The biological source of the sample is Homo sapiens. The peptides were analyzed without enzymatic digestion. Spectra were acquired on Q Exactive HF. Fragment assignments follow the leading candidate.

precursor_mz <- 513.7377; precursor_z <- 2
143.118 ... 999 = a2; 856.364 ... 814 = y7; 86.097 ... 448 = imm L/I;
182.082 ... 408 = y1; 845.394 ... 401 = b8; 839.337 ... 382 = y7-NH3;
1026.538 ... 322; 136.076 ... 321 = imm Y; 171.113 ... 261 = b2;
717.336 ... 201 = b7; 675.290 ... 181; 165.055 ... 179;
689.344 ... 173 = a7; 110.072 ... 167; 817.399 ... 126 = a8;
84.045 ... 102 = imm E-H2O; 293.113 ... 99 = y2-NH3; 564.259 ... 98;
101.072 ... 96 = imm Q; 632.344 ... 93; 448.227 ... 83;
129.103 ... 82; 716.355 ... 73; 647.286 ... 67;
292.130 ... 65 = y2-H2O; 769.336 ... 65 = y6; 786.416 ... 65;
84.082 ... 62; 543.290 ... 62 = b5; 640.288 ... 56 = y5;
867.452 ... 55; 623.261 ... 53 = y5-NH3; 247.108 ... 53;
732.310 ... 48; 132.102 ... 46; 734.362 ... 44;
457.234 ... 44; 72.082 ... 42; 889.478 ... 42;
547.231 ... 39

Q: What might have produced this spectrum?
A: GLSERCAQY
Match confidence: 99%
Other candidates: nothing close